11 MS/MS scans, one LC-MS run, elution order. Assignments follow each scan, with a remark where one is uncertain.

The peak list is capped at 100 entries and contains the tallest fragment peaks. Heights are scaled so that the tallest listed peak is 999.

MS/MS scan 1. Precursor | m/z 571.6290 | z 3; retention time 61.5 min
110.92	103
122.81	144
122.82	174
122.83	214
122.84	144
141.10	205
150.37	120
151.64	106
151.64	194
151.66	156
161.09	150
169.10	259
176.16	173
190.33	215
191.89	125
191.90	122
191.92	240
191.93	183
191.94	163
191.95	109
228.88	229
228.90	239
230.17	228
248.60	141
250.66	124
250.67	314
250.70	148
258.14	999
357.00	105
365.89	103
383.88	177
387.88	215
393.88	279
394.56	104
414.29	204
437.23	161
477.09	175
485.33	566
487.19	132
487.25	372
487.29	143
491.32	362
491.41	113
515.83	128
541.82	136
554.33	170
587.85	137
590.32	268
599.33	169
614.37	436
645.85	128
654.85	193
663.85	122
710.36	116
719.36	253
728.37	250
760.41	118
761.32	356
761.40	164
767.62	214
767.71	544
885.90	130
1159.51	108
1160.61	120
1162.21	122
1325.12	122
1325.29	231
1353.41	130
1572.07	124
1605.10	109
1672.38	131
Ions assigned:
161.09,y2+
258.14,y3+
414.29,b2+
485.33,b3+
614.37,b4+
599.33,b7++
663.85,b8++
728.37,b9++
590.32,b7-H2O++
654.85,b8-H2O++
719.36,b9-H2O++
230.17,tag ion
Peptide candidates:
  (tmt)-AIAESK(tmt)DEEPAA with an aluminium ion in place of three protons (+23.958 Da); the site is not settled [high, 90%]
Measured neutral mass: 1711.865 Da

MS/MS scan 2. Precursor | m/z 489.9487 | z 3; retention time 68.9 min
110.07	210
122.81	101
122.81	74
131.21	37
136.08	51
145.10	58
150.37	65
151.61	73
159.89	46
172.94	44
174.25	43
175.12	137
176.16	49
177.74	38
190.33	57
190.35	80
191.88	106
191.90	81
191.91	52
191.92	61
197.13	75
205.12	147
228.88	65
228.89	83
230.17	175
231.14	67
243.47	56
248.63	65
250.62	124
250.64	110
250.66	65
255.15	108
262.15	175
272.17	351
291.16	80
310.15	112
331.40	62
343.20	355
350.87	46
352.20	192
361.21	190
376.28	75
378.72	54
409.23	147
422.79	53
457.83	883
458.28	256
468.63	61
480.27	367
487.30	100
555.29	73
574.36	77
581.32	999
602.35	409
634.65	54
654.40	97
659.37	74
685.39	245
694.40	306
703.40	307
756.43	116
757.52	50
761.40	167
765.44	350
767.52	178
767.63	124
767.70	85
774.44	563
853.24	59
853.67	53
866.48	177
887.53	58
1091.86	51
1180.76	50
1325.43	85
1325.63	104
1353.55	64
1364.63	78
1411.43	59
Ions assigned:
175.12,y1+
272.17,y2+
409.23,y3+
205.12,y3++
480.27,y4+
581.32,y5+
291.16,y5++
694.40,y6+
765.44,y7+
866.48,y8+
361.21,b1+
602.35,b3+
703.40,b4+
774.44,b5+
887.53,b6+
255.15,y2-NH3+
685.39,b4-H2O+
756.43,b5-H2O+
574.36,a3+
310.15,int TAH
343.20,int QIT
110.07,imm H
230.17,tag ion
Peptide candidates:
  (tmt)-MQITAITAHPR [very high, 99%]
Mass error: +0.8 ppm; Cleavages seen: 9 of 10; Measured neutral mass: 1466.824 Da

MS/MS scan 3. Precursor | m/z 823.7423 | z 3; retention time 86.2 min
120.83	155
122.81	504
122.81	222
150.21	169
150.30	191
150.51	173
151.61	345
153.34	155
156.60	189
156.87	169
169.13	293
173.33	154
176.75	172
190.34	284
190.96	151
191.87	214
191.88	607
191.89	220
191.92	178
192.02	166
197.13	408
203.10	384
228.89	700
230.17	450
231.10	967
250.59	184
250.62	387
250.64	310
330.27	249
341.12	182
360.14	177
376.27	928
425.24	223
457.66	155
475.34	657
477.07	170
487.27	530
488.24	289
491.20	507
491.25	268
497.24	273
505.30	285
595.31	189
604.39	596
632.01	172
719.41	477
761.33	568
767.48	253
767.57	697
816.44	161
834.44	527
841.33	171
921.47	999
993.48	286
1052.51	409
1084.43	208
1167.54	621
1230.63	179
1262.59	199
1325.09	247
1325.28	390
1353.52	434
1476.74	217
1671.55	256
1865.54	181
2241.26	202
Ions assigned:
376.27,y1+
475.34,y2+
604.39,y3+
719.41,y4+
834.44,y5+
921.47,y6+
1052.51,y7+
1167.54,y8+
1476.74,y11+
231.10,b2+
360.14,b3+
993.48,b6+
497.24,b6++
595.31,b8++
488.24,b6-H2O++
203.10,a2+
425.24,int PVLD
230.17,tag ion
Peptide candidates:
  TEEEM(ox)K(tmt)PVLDMSDDEVK(tmt) [very high, 99%]
Mass error: -0.7 ppm; Cleavages seen: 12 of 16; Measured neutral mass: 2468.205 Da

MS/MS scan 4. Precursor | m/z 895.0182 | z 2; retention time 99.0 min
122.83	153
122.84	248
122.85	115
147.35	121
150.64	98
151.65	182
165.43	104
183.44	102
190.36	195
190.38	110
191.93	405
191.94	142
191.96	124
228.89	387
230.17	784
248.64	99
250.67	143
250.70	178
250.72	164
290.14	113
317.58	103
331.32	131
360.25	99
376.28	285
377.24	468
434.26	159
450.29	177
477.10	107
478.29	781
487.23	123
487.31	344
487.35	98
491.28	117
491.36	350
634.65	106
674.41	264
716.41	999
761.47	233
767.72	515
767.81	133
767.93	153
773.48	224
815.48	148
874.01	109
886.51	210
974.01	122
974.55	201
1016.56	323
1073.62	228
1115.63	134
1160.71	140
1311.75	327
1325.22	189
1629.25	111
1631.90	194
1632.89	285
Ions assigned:
376.28,y1+
716.41,y4+
815.48,y5+
1016.56,y7+
1115.63,y8+
1311.75,y10+
377.24,b1+
478.29,b2+
674.41,b4+
773.48,b5+
974.55,b7+
1073.62,b8+
487.31,y2-NH3+
450.29,a2+
886.51,parent-NH3++
230.17,tag ion
Peptide candidates:
  (tmt)-FTPVVSNVPN(deam)QK(tmt) [low, 60%]
  (tmt)-FTPVVSNVPNQ(deam)K(tmt) [very low, 30%]
Measured neutral mass: 1788.022 Da

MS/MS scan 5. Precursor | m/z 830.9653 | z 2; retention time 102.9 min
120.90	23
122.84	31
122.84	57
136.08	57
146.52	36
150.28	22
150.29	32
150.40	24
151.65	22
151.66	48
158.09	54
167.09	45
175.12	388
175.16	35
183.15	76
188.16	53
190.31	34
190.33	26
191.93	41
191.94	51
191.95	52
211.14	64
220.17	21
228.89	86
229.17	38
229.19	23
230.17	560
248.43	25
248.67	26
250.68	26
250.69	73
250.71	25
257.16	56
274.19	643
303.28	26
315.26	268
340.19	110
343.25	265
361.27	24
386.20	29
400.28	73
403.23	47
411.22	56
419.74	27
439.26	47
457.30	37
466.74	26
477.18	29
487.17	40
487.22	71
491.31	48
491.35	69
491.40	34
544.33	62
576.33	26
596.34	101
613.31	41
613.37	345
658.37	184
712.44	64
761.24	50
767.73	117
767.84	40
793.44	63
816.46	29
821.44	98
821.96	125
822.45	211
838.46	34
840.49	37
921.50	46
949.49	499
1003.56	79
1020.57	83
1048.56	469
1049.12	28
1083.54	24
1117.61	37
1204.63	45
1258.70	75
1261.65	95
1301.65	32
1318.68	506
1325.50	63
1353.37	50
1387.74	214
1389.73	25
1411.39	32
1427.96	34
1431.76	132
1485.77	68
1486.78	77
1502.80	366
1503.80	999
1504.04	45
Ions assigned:
175.12,y1+
274.19,y2+
403.23,y3+
613.37,y5+
712.44,y6+
840.49,y7+
1003.56,y8+
1117.61,y9+
1204.63,y10+
1261.65,y11+
1318.68,y12+
343.25,b1+
400.28,b2+
457.30,b3+
544.33,b4+
658.37,b5+
821.44,b6+
949.49,b7+
1048.56,b8+
1258.70,b10+
1387.74,b11+
158.09,y1-NH3+
257.16,y2-NH3+
386.20,y3-NH3+
596.34,y5-NH3+
1301.65,y12-NH3+
315.26,a1+
793.44,a6+
921.50,a7+
1020.57,a8+
821.96,parent-H2O++
822.45,parent-NH3++
183.15,int PI-CO
211.14,int PI
340.19,int PIE
439.26,int VPIE
136.08,imm Y
230.17,tag ion
Peptide candidates:
  (tmt)-IGGSNYQVPIEVR [very high, 99%]
Mass error: +0.8 ppm; Cleavages seen: 11 of 12; Measured neutral mass: 1659.916 Da

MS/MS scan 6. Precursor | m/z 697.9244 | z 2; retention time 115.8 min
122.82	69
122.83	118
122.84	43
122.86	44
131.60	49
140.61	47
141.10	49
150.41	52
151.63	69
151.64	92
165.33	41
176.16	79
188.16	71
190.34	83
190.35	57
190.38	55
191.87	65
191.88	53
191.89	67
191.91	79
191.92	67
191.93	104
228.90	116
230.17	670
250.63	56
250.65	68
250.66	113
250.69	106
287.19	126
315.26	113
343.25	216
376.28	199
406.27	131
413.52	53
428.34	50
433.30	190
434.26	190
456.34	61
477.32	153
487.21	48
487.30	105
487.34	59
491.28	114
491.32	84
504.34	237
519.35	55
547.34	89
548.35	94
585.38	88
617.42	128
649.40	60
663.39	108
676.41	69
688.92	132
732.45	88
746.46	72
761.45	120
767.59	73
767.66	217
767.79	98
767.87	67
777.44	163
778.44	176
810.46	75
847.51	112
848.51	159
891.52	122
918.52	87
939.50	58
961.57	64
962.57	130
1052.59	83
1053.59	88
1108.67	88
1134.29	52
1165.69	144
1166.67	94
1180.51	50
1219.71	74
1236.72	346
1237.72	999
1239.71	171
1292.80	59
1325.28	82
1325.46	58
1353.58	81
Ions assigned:
376.28,y1+
433.30,y2+
504.34,y3+
617.42,y4+
746.46,y5+
847.51,y6+
287.19,b1+
434.26,b2+
547.34,b3+
777.44,b5+
406.27,a2+
519.35,a3+
688.92,parent-NH3++
230.17,tag ion
548.35,b3+ iso1
778.44,b5+ iso1
848.51,y6+ iso1
Peptide candidates:
  (tmt)-GFITEIAGK(tmt) at M+1 [high, 90%]
Cleavages seen: 8 of 8; Measured neutral mass: 1393.834 Da (M+1 peak)

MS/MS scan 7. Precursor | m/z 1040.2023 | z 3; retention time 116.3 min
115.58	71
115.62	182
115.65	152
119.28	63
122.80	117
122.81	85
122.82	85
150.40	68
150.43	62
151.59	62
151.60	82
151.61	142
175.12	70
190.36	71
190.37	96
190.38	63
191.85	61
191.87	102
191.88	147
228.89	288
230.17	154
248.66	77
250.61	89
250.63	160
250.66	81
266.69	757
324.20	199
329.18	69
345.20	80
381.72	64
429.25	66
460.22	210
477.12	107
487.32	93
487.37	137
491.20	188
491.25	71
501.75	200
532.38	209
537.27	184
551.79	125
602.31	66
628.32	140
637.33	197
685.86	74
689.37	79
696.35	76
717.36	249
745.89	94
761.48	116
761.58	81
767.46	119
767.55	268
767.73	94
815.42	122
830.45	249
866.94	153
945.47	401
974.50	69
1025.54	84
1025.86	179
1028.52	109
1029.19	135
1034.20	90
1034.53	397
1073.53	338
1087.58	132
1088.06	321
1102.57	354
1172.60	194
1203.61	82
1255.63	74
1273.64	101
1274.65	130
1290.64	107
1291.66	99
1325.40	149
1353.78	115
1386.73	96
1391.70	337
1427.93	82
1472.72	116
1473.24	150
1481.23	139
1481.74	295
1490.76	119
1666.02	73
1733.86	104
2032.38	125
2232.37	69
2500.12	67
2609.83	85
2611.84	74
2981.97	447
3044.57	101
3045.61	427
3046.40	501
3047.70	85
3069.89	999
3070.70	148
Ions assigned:
175.12,y1+
532.38,y2+
266.69,y2++
324.20,y3++
381.72,y4++
1102.57,y7+
551.79,y7++
1203.61,y8+
602.31,y8++
1290.64,y9+
1391.70,y10+
696.35,y10++
1490.76,y11+
745.89,y11++
866.94,y13++
345.20,b1+
460.22,b2+
717.36,b5+
830.45,b6+
945.47,b7+
1073.53,b9+
1172.60,b10+
1273.64,b11+
1386.73,b12+
1255.63,b11-H2O+
1034.20,parent-H2O+++
1034.53,parent-NH3+++
329.18,int TLN
230.17,tag ion
1274.65,b11+ iso1
Peptide candidates:
  (tmt)-DDSGILDGAVTLNQVTSTPQN(deam)DDK(tmt)R [moderate, 80%]
  (tmt)-DDSGILDGAVTLNQVTSTPQ(deam)NDDK(tmt)R [very low, 20%]
Measured neutral mass: 3117.585 Da

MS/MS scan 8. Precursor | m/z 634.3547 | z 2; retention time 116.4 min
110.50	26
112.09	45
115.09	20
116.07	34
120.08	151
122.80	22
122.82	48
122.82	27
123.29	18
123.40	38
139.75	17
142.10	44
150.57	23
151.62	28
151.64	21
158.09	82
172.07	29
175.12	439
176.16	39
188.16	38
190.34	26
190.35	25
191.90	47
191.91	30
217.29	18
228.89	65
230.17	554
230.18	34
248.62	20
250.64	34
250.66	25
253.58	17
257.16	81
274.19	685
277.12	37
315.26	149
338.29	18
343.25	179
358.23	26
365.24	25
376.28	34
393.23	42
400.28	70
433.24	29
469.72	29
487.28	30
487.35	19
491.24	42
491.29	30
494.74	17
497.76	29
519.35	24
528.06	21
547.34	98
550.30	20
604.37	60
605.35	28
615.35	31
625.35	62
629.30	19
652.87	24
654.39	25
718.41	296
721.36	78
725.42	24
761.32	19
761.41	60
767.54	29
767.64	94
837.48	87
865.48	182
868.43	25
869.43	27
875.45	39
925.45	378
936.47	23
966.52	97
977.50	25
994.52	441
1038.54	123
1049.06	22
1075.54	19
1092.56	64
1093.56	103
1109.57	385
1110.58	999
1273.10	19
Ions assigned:
175.12,y1+
274.19,y2+
550.30,y4+
721.36,y6+
868.43,y7+
925.45,y8+
343.25,b1+
400.28,b2+
547.34,b3+
604.37,b4+
718.41,b5+
865.48,b6+
994.52,b7+
158.09,y1-NH3+
257.16,y2-NH3+
977.50,b7-NH3+
315.26,a1+
519.35,a3+
837.48,a6+
966.52,a7+
625.35,parent-H2O++
172.07,int GN
277.12,int FE
112.09,imm R-NH3
120.08,imm F
230.17,tag ion
869.43,y7+ iso1
Peptide candidates:
  (tmt)-IGFGNFEVR [very high, 99%]
Mass error: +2.0 ppm; Cleavages seen: 8 of 8; Measured neutral mass: 1266.695 Da

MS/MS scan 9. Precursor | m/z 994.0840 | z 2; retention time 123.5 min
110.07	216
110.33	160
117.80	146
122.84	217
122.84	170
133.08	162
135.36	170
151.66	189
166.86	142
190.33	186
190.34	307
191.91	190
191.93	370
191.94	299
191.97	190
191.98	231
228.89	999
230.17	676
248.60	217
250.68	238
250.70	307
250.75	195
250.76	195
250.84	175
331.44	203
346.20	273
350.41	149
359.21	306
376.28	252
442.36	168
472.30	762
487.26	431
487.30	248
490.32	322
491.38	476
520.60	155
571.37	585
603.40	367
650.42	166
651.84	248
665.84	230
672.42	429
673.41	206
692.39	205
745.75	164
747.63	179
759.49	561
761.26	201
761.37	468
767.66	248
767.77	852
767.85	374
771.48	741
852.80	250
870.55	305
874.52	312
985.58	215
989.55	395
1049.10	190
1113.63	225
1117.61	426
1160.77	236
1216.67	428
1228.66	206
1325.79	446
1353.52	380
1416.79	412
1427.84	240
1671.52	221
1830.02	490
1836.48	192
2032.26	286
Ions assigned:
376.28,y1+
490.32,y3+
603.40,y4+
759.49,y6+
874.52,y7+
989.55,y8+
1117.61,y9+
1216.67,y10+
1416.79,y12+
359.21,b1+
472.30,b2+
571.37,b3+
672.42,b4+
771.48,b5+
870.55,b6+
1113.63,b8+
1228.66,b9+
985.58,parent-NH3++
230.17,tag ion
Peptide candidates:
  (tmt)-ELVTVVQN(deam)DGVLGGK(tmt) [very high, 98%]
Mass error: +6.6 ppm; Cleavages seen: 12 of 14; Measured neutral mass: 1986.153 Da

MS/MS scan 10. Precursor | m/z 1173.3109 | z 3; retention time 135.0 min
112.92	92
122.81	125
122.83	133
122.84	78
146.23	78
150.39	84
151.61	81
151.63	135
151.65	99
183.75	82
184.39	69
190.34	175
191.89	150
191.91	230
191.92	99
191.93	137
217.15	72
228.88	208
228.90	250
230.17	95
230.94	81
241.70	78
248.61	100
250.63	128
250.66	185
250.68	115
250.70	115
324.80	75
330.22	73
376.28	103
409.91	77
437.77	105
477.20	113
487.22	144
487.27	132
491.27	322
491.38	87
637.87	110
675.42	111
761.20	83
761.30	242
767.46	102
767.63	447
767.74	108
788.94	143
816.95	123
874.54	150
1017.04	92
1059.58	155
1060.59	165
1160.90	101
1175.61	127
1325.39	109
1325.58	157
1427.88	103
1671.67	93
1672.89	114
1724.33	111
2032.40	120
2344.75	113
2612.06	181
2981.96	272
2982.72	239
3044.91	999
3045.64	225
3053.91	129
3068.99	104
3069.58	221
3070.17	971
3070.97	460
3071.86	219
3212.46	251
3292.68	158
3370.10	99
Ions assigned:
376.28,y1+
675.42,y4+
1059.58,y8+
874.54,b4+
437.77,b4++
1060.59,b6+
637.87,b8++
816.95,b12++
1017.04,b16++
230.17,tag ion
Peptide candidates:
  (tmt)-K(tmt)ATN(deam)GETISVDGLTGEVVIDPTADEVAK(tmt) [high, 85%]
Mass error: +2.5 ppm; Cleavages seen: 8 of 27; Measured neutral mass: 3516.911 Da

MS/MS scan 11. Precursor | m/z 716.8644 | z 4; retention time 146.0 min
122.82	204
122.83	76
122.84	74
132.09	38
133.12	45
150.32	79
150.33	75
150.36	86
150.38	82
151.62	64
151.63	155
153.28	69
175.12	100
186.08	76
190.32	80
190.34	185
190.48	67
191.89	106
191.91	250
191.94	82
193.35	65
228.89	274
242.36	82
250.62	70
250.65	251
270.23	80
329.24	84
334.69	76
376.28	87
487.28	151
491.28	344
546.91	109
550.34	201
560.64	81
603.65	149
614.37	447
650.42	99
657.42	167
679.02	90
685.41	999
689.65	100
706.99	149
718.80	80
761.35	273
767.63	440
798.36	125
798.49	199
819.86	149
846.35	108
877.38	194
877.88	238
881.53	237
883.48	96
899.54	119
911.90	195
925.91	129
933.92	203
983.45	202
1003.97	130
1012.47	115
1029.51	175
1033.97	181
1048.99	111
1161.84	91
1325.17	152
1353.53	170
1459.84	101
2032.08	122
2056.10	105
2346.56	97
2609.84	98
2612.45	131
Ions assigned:
175.12,y1+
1029.51,y8+
819.86,y14++
877.38,y15++
933.92,y16++
983.45,y17++
1033.97,y18++
329.24,b1+
614.37,b4+
685.41,b5+
798.49,b6+
899.54,b7+
881.53,b7-H2O+
657.42,a5+
877.88,y15++ iso1
Peptide candidates:
  (tmt)-VLDGAITVLDAQSGVEPQTENVWR and a calcium ion in place of two protons (+37.947 Da), position not fixed by the fragments [low, 40%]
Measured neutral mass: 2863.428 Da

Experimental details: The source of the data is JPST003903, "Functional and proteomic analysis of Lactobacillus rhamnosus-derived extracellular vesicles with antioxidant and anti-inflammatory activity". The sample comes from Lacticaseibacillus rhamnosus. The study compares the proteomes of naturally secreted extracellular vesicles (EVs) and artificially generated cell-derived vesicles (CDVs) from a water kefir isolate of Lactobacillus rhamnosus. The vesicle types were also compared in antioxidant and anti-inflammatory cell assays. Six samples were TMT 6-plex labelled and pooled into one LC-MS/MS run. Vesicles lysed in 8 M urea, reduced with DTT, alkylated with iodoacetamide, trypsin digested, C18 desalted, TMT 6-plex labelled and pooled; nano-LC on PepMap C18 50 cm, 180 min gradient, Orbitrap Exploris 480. Conditions of this sample: strain: BS-Pro-8 (KCTC 15876BP); material: bacterial vesicles (extracellular vesicles and cell-derived vesicles, pooled); method: TMT 6-plex, nano-LC C18, Orbitrap Exploris 480; tmt channels: extracellular vesicles and cell-derived vesicles. Digestion was done with trypsin. Fragmentation = HCD.